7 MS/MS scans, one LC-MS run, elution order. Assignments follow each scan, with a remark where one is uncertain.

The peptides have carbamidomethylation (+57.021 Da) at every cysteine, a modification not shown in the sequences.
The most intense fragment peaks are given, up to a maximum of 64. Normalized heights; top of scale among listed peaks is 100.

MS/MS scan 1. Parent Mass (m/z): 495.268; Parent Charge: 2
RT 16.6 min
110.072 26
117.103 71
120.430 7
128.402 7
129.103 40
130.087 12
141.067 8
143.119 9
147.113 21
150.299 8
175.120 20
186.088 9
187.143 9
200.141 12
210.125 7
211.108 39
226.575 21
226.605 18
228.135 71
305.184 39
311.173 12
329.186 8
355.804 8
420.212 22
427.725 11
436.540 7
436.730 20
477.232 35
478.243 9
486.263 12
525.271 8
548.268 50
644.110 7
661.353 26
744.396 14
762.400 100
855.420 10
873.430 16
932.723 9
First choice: VQTLAGN[+0.9840]GTK
Confidence: 0.99
Assigned peaks:
110.072 26 <unassigned>
117.103 71 <unassigned>
120.430 7 <unassigned>
128.402 7 <unassigned>
129.103 40 <y1-H2O>
130.087 12 <y1-NH3>
141.067 8 <unassigned>
143.119 9 <unassigned>
147.113 21 <y1>
150.299 8 <unassigned>
175.120 20 <unassigned>
186.088 9 <unassigned>
187.143 9 <unassigned>
200.141 12 <a2>
210.125 7 <b2-H2O>
211.108 39 <b2-NH3>
226.575 21 <unassigned>
226.605 18 <unassigned>
228.135 71 <b2>
305.184 39 <y3>
311.173 12 <b3-H2O>
329.186 8 <b3>
355.804 8 <unassigned>
420.212 22 <y4>
427.725 11 <unassigned>
436.540 7 <unassigned>
436.730 20 <y9-H2O^2+>
477.232 35 <y5>
478.243 9 <unassigned>
486.263 12 <precursor-H2O^2+>
525.271 8 <unassigned>
548.268 50 <y6>
644.110 7 <unassigned>
661.353 26 <y7>
744.396 14 <y8-H2O>
762.400 100 <y8>
855.420 10 <unassigned>
873.430 16 <y9-NH3>
932.723 9 <unassigned>

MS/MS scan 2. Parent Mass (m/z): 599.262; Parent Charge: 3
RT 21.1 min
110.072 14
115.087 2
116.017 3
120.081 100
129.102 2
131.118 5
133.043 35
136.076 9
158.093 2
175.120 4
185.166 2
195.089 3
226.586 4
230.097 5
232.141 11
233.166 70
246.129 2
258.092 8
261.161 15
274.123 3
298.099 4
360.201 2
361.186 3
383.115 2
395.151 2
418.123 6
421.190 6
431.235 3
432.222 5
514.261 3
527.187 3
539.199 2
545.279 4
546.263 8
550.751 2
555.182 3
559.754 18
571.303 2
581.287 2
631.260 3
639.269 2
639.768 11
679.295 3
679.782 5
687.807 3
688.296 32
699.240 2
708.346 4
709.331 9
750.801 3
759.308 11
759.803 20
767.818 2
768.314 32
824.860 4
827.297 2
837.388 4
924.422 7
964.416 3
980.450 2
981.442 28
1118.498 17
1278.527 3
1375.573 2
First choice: FLCPCHGSQYNAQ[+0.9840]GR
Confidence: 0.70
Not ruled out: FLCPCHGSQYN[+0.9840]AQGR (prob. 0.15); FLCPCHGSQ[+0.9840]YNAQGR (prob. 0.10)
Positional isomers that this scan does not fully resolve.
Assigned peaks (first sequence):
110.072 14 <imm H>
115.087 2 <unassigned>
116.017 3 <unassigned>
120.081 100 <imm F>
129.102 2 <unassigned>
131.118 5 <unassigned>
133.043 35 <imm C(cam)>
136.076 9 <imm Y>
158.093 2 <y1-NH3>
175.120 4 <y1>
185.166 2 <unassigned>
195.089 3 <HG internal>
226.586 4 <unassigned>
230.097 5 <CP-CO internal>
232.141 11 <y2>
233.166 70 <a2>
246.129 2 <LC-CO internal>
258.092 8 <CP internal>
261.161 15 <b2>
274.123 3 <LC internal>
298.099 4 <CH internal>
360.201 2 <unassigned>
361.186 3 <y3>
383.115 2 <unassigned>
395.151 2 <PCH internal>
418.123 6 <CPC internal>
421.190 6 <b3>
431.235 3 <unassigned>
432.222 5 <y4>
514.261 3 <unassigned>
527.187 3 <unassigned>
539.199 2 <unassigned>
545.279 4 <unassigned>
546.263 8 <y5>
550.751 2 <y10-H2O^2+>
555.182 3 <CPCH internal>
559.754 18 <y10^2+>
571.303 2 <unassigned>
581.287 2 <unassigned>
631.260 3 <y11-NH3^2+>
639.269 2 <unassigned>
639.768 11 <y11^2+>
679.295 3 <y12-H2O^2+>
679.782 5 <y12-NH3^2+>
687.807 3 <unassigned>
688.296 32 <y12^2+>
699.240 2 <unassigned>
708.346 4 <unassigned>
709.331 9 <y6>
750.801 3 <unassigned>
759.308 11 <y13-H2O^2+>
759.803 20 <y13-NH3^2+>
767.818 2 <unassigned>
768.314 32 <y13^2+>
824.860 4 <y14^2+>
827.297 2 <unassigned>
837.388 4 <y7>
924.422 7 <y8>
964.416 3 <y9-NH3>
980.450 2 <unassigned>
981.442 28 <y9>
1118.498 17 <y10>
1278.527 3 <y11>
1375.573 2 <y12>

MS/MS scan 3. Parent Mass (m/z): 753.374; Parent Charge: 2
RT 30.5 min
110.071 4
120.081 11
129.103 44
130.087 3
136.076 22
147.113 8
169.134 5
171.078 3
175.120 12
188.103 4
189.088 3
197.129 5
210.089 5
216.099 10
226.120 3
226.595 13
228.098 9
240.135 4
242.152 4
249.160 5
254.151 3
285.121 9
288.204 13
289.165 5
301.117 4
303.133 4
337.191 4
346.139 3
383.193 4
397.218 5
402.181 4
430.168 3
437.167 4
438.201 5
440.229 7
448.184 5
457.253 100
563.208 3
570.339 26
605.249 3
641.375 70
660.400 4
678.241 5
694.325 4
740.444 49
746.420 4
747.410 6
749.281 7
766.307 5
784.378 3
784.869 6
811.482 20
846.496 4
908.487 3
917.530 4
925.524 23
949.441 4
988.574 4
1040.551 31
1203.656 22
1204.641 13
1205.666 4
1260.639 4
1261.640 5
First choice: GSTGYDNAVALPAGGR
Confidence: 0.99
Assigned peaks:
110.071 4 <unassigned>
120.081 11 <unassigned>
129.103 44 <unassigned>
130.087 3 <unassigned>
136.076 22 <imm Y>
147.113 8 <unassigned>
169.134 5 <unassigned>
171.078 3 <ST-H2O internal>
175.120 12 <y1>
188.103 4 <unassigned>
189.088 3 <ST internal>
197.129 5 <unassigned>
210.089 5 <unassigned>
216.099 10 <unassigned>
226.120 3 <PAG internal>
226.595 13 <unassigned>
228.098 9 <b3-H2O>
240.135 4 <unassigned>
242.152 4 <AVA internal>
249.160 5 <unassigned>
254.151 3 <unassigned>
285.121 9 <b4-H2O>
288.204 13 <unassigned>
289.165 5 <y3>
301.117 4 <DNA internal>
303.133 4 <b4>
337.191 4 <unassigned>
346.139 3 <unassigned>
383.193 4 <unassigned>
397.218 5 <unassigned>
402.181 4 <unassigned>
430.168 3 <unassigned>
437.167 4 <TGYD internal>
438.201 5 <unassigned>
440.229 7 <y5-NH3>
448.184 5 <b5-H2O>
457.253 100 <y5>
563.208 3 <b6-H2O>
570.339 26 <y6>
605.249 3 <unassigned>
641.375 70 <y7>
660.400 4 <unassigned>
678.241 5 <b7-NH3>
694.325 4 <unassigned>
740.444 49 <y8>
746.420 4 <unassigned>
747.410 6 <unassigned>
749.281 7 <b8-NH3>
766.307 5 <b8>
784.378 3 <unassigned>
784.869 6 <unassigned>
811.482 20 <y9>
846.496 4 <unassigned>
908.487 3 <unassigned>
917.530 4 <unassigned>
925.524 23 <y10>
949.441 4 <unassigned>
988.574 4 <unassigned>
1040.551 31 <y11>
1203.656 22 <unassigned>
1204.641 13 <unassigned>
1205.666 4 <unassigned>
1260.639 4 <y13>
1261.640 5 <y13 M+1>

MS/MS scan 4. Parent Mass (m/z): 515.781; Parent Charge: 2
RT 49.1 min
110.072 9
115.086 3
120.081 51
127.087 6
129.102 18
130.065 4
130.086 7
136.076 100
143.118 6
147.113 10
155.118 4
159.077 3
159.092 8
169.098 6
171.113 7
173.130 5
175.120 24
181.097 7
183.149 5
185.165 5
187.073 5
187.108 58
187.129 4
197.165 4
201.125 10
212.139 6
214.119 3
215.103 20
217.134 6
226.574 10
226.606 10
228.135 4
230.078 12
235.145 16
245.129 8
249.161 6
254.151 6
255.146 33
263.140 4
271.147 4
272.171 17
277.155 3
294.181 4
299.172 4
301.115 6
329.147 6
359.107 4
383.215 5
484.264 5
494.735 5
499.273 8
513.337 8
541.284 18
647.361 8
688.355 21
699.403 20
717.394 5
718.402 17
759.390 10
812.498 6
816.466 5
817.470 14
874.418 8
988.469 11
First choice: DVVAAEWLK
Confidence: 0.50
Assigned peaks:
110.072 9 <unassigned>
115.086 3 <unassigned>
120.081 51 <unassigned>
127.087 6 <unassigned>
129.102 18 <y1-H2O>
130.065 4 <unassigned>
130.086 7 <y1-NH3>
136.076 100 <unassigned>
143.118 6 <unassigned>
147.113 10 <y1>
155.118 4 <unassigned>
159.077 3 <unassigned>
159.092 8 <imm W>
169.098 6 <unassigned>
171.113 7 <unassigned>
173.130 5 <unassigned>
175.120 24 <unassigned>
181.097 7 <unassigned>
183.149 5 <unassigned>
185.165 5 <unassigned>
187.073 5 <unassigned>
187.108 58 <a2>
187.129 4 <unassigned>
197.165 4 <unassigned>
201.125 10 <unassigned>
212.139 6 <unassigned>
214.119 3 <unassigned>
215.103 20 <b2>
217.134 6 <unassigned>
226.574 10 <unassigned>
226.606 10 <unassigned>
228.135 4 <unassigned>
230.078 12 <unassigned>
235.145 16 <unassigned>
245.129 8 <unassigned>
249.161 6 <unassigned>
254.151 6 <unassigned>
255.146 33 <unassigned>
263.140 4 <unassigned>
271.147 4 <unassigned>
272.171 17 <unassigned>
277.155 3 <unassigned>
294.181 4 <unassigned>
299.172 4 <unassigned>
301.115 6 <unassigned>
329.147 6 <unassigned>
359.107 4 <unassigned>
383.215 5 <unassigned>
484.264 5 <unassigned>
494.735 5 <unassigned>
499.273 8 <unassigned>
513.337 8 <unassigned>
541.284 18 <unassigned>
647.361 8 <unassigned>
688.355 21 <unassigned>
699.403 20 <unassigned>
717.394 5 <y6>
718.402 17 <unassigned>
759.390 10 <unassigned>
812.498 6 <unassigned>
816.466 5 <y7>
817.470 14 <unassigned>
874.418 8 <unassigned>
988.469 11 <unassigned>

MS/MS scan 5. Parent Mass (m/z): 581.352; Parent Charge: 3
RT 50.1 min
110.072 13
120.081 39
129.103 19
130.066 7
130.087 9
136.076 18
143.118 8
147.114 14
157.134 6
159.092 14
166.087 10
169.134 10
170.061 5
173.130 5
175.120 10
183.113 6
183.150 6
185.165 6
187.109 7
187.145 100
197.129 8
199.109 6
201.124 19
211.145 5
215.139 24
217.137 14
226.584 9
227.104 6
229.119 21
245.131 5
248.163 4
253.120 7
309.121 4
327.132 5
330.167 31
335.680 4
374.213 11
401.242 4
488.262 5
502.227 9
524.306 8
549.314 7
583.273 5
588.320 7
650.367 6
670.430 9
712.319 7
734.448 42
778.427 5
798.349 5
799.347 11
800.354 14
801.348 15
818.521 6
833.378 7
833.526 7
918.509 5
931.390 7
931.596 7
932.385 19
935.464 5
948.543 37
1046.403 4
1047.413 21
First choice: PFEQPVIIGKPYILK
Confidence: 0.35
Assigned peaks:
110.072 13 <unassigned>
120.081 39 <imm F>
129.103 19 <y1-H2O>
130.066 7 <unassigned>
130.087 9 <y1-NH3>
136.076 18 <imm Y>
143.118 8 <unassigned>
147.114 14 <y1>
157.134 6 <unassigned>
159.092 14 <unassigned>
166.087 10 <unassigned>
169.134 10 <unassigned>
170.061 5 <unassigned>
173.130 5 <unassigned>
175.120 10 <unassigned>
183.113 6 <unassigned>
183.150 6 <unassigned>
185.165 6 <unassigned>
187.109 7 <unassigned>
187.145 100 <y3^2+>
197.129 8 <unassigned>
199.109 6 <unassigned>
201.124 19 <unassigned>
211.145 5 <unassigned>
215.139 24 <unassigned>
217.137 14 <a2>
226.584 9 <unassigned>
227.104 6 <unassigned>
229.119 21 <unassigned>
245.131 5 <b2>
248.163 4 <unassigned>
253.120 7 <unassigned>
309.121 4 <unassigned>
327.132 5 <unassigned>
330.167 31 <unassigned>
335.680 4 <unassigned>
374.213 11 <unassigned>
401.242 4 <y7-NH3^2+>
488.262 5 <unassigned>
502.227 9 <b4>
524.306 8 <unassigned>
549.314 7 <unassigned>
583.273 5 <unassigned>
588.320 7 <unassigned>
650.367 6 <unassigned>
670.430 9 <unassigned>
712.319 7 <unassigned>
734.448 42 <unassigned>
778.427 5 <unassigned>
798.349 5 <unassigned>
799.347 11 <unassigned>
800.354 14 <unassigned>
801.348 15 <unassigned>
818.521 6 <y7>
833.378 7 <unassigned>
833.526 7 <unassigned>
918.509 5 <unassigned>
931.390 7 <unassigned>
931.596 7 <y8>
932.385 19 <unassigned>
935.464 5 <unassigned>
948.543 37 <unassigned>
1046.403 4 <unassigned>
1047.413 21 <unassigned>

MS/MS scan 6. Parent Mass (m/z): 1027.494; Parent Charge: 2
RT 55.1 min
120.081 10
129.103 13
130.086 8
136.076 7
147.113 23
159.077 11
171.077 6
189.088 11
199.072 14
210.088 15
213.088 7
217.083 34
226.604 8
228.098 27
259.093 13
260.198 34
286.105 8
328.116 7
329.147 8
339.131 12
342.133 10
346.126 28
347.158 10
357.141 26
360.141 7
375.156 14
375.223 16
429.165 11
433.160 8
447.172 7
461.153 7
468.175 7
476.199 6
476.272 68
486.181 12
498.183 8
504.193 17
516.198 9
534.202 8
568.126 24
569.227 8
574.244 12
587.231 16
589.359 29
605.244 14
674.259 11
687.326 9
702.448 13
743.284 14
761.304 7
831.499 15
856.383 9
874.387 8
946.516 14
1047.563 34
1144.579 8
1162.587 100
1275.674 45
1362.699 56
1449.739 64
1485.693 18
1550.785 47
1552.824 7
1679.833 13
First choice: ASSEETSSIDTN[+0.9840]ELITDLK
Confidence: 0.99
Assigned peaks:
120.081 10 <unassigned>
129.103 13 <y1-H2O>
130.086 8 <y1-NH3>
136.076 7 <unassigned>
147.113 23 <y1>
159.077 11 <b2>
171.077 6 <TS-H2O internal>
189.088 11 <TS internal>
199.072 14 <SE-H2O internal>
210.088 15 <unassigned>
213.088 7 <unassigned>
217.083 34 <SE internal>
226.604 8 <unassigned>
228.098 27 <b3-H2O>
259.093 13 <EE internal>
260.198 34 <y2>
286.105 8 <unassigned>
328.116 7 <SEE-H2O internal>
329.147 8 <unassigned>
339.131 12 <unassigned>
342.133 10 <EET-H2O internal>
346.126 28 <SEE internal>
347.158 10 <a4>
357.141 26 <b4-H2O>
360.141 7 <EET internal>
375.156 14 <b4>
375.223 16 <y3>
429.165 11 <unassigned>
433.160 8 <SSEE internal>
447.172 7 <SEET internal>
461.153 7 <DTN[+0.9840]E internal>
468.175 7 <unassigned>
476.199 6 <a5>
476.272 68 <y4>
486.181 12 <b5-H2O>
498.183 8 <unassigned>
504.193 17 <b5>
516.198 9 <unassigned>
534.202 8 <unassigned>
568.126 24 <unassigned>
569.227 8 <unassigned>
574.244 12 <unassigned>
587.231 16 <b6-H2O>
589.359 29 <y5>
605.244 14 <b6>
674.259 11 <b7-H2O>
687.326 9 <unassigned>
702.448 13 <y6>
743.284 14 <unassigned>
761.304 7 <b8-H2O>
831.499 15 <unassigned>
856.383 9 <unassigned>
874.387 8 <b9-H2O>
946.516 14 <y8>
1047.563 34 <y9>
1144.579 8 <y10-H2O>
1162.587 100 <y10>
1275.674 45 <y11>
1362.699 56 <y12>
1449.739 64 <y13>
1485.693 18 <unassigned>
1550.785 47 <y14>
1552.824 7 <unassigned>
1679.833 13 <y15>

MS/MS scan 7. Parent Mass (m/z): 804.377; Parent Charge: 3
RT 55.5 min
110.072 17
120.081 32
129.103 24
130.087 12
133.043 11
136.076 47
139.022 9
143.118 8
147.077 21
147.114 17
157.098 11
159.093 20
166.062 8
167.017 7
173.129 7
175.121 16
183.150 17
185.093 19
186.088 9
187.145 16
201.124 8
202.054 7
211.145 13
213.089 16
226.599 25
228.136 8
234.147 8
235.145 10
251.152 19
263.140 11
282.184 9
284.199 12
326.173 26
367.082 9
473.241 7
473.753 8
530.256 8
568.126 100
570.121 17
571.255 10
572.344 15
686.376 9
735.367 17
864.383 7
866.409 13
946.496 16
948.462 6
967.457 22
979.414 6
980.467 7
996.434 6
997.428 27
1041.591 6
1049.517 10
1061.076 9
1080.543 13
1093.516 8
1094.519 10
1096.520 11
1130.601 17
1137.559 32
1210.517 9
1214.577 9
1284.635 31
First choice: TTGQWDVYGSDAPSPYNPLQSK
Confidence: 0.90
Assigned peaks:
110.072 17 <unassigned>
120.081 32 <unassigned>
129.103 24 <y1-H2O>
130.087 12 <y1-NH3>
133.043 11 <unassigned>
136.076 47 <imm Y>
139.022 9 <unassigned>
143.118 8 <unassigned>
147.077 21 <unassigned>
147.114 17 <y1>
157.098 11 <unassigned>
159.093 20 <imm W>
166.062 8 <unassigned>
167.017 7 <unassigned>
173.129 7 <unassigned>
175.121 16 <unassigned>
183.150 17 <unassigned>
185.093 19 <b2-H2O>
186.088 9 <unassigned>
187.145 16 <unassigned>
201.124 8 <unassigned>
202.054 7 <unassigned>
211.145 13 <unassigned>
213.089 16 <unassigned>
226.599 25 <unassigned>
228.136 8 <unassigned>
234.147 8 <y2>
235.145 10 <unassigned>
251.152 19 <unassigned>
263.140 11 <unassigned>
282.184 9 <unassigned>
284.199 12 <unassigned>
326.173 26 <unassigned>
367.082 9 <unassigned>
473.241 7 <unassigned>
473.753 8 <y8^2+>
530.256 8 <unassigned>
568.126 100 <unassigned>
570.121 17 <unassigned>
571.255 10 <unassigned>
572.344 15 <y5>
686.376 9 <y6>
735.367 17 <unassigned>
864.383 7 <unassigned>
866.409 13 <unassigned>
946.496 16 <y8>
948.462 6 <unassigned>
967.457 22 <unassigned>
979.414 6 <unassigned>
980.467 7 <unassigned>
996.434 6 <unassigned>
997.428 27 <unassigned>
1041.591 6 <unassigned>
1049.517 10 <unassigned>
1061.076 9 <unassigned>
1080.543 13 <unassigned>
1093.516 8 <unassigned>
1094.519 10 <unassigned>
1096.520 11 <y20-NH3^2+>
1130.601 17 <y10>
1137.559 32 <unassigned>
1210.517 9 <b11>
1214.577 9 <unassigned>
1284.635 31 <unassigned>

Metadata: Origin (species): Arabidopsis thaliana. The sample: strain: Col-0; genotype: wild type; treatment: 15N metabolic labelling. Proteins were digested with trypsin. Acquired on Orbitrap Exploris 240 with HCD.